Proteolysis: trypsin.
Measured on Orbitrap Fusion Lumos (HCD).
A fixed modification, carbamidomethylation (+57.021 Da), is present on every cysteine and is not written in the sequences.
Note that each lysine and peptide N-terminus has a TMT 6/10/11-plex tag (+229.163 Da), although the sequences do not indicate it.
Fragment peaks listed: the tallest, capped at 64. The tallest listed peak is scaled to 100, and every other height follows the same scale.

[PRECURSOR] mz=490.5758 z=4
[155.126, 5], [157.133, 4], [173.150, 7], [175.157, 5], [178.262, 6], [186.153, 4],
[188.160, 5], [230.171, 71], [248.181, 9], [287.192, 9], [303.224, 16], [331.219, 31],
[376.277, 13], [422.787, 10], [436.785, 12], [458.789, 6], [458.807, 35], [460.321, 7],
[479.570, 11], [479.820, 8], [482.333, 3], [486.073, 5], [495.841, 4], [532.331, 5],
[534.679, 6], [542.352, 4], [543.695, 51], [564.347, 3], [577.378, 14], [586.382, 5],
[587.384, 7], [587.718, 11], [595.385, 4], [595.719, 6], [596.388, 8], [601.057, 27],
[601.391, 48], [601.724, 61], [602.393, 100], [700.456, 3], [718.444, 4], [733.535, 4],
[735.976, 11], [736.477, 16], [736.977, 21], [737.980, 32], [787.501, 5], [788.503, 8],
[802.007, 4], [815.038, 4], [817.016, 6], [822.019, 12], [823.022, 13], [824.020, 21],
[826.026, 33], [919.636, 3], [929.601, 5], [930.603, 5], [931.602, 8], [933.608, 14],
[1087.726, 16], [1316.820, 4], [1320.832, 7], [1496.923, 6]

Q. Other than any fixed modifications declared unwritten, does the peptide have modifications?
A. Nope.

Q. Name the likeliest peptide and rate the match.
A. TPSKPASVKK (99%)

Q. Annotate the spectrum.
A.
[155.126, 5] ?, [157.133, 4] ?, [173.150, 7] ?, [175.157, 5] ?, [178.262, 6] ?, [186.153, 4] ?,
[188.160, 5] ?, [230.171, 71] tag ion, [248.181, 9] ?, [287.192, 9] ?, [303.224, 16] a1+, [331.219, 31] b1+,
[376.277, 13] y1+, [422.787, 10] ?, [436.785, 12] b4++, [458.789, 6] ?, [458.807, 35] ?, [460.321, 7] y4++,
[479.570, 11] ?, [479.820, 8] ?, [482.333, 3] y7+++, [486.073, 5] precursor-H2O++++, [495.841, 4] y5++, [532.331, 5] ?,
[534.679, 6] ?, [542.352, 4] ?, [543.695, 51] y9+++, [564.347, 3] b7++, [577.378, 14] ?, [586.382, 5] ?,
[587.384, 7] ?, [587.718, 11] ?, [595.385, 4] ?, [595.719, 6] ?, [596.388, 8] ?, [601.057, 27] ?,
[601.391, 48] ?, [601.724, 61] ?, [602.393, 100] ?, [700.456, 3] ?, [718.444, 4] ?, [733.535, 4] y2+,
[735.976, 11] ?, [736.477, 16] ?, [736.977, 21] ?, [737.980, 32] ?, [787.501, 5] ?, [788.503, 8] ?,
[802.007, 4] ?, [815.038, 4] y9++, [817.016, 6] ?, [822.019, 12] ?, [823.022, 13] ?, [824.020, 21] ?,
[826.026, 33] ?, [919.636, 3] y4+, [929.601, 5] ?, [930.603, 5] ?, [931.602, 8] ?, [933.608, 14] ?,
[1087.726, 16] y6+, [1316.820, 4] ?, [1320.832, 7] ?, [1496.923, 6] ?

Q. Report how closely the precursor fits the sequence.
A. +2.1 ppm, based on a calculated m/z of 490.5748.

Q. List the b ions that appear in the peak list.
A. b1, b4 and b7.

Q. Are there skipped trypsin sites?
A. The missed-cleavage count is 1, with no cut after K9.

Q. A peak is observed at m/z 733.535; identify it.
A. That peak, m/z 733.535, is y2+: the last 2 residues (KK), charge 1+.